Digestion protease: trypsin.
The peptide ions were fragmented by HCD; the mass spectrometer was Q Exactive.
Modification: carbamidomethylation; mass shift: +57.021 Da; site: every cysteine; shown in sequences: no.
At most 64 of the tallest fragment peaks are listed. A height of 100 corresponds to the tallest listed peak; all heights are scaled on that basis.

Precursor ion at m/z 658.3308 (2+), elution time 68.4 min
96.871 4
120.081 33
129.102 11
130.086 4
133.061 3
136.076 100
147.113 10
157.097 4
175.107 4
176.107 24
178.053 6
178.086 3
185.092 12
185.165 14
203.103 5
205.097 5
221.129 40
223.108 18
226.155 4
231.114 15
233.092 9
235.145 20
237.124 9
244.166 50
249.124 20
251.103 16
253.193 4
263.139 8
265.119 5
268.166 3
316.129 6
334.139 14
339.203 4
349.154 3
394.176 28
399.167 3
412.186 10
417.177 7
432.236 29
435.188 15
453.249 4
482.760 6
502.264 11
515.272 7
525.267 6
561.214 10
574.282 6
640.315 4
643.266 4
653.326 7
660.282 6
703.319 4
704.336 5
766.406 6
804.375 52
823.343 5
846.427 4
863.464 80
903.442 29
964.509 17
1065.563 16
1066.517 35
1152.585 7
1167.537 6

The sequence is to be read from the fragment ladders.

The precursor has m/z 658.3308 and charge 2+, which gives a neutral mass of 1314.647 Da.

y ladder, read from the C-terminal end, beginning with water plus a proton (19.018):
y1 147.113: +128.095 = K
y? 525.267: +378.154 = a stretch of undetermined residues
y? 653.326: +128.059 = Q
y? 766.406: +113.080 = L/I
y? 863.464: +97.058 = P
y? 964.509: +101.045 = T
y? 1065.563: +101.054 = T
y? 1152.585: +87.022 = S
MH+ minus the last y ion: 163.07 = Y

Combined: YSTTPLQ<gap 378.154>K. These steps give only the mass of each gap. Read L as L or I.

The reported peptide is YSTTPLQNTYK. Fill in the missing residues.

Gap 378.154 -> NTY (378.154)
Calculated mass 1314.646 Da; observed 1314.647 Da.

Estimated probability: 99%
Identified fragments: y1-H2O 129.102 | y1-NH3 130.086 | imm. Y 136.076 | y1 147.113 | a2 223.108 | b2-H2O 233.092 | b2 251.103 | b3-H2O 334.139 | int PLQ 339.203 | y7++ 432.236 | b4-H2O 435.188 | int PLQN 453.249 | y8++ 482.760 | y4 525.267 | y5 653.326 | y6 766.406 | y7 863.464 | y8 964.509 | y9 1065.563 | y10 1152.585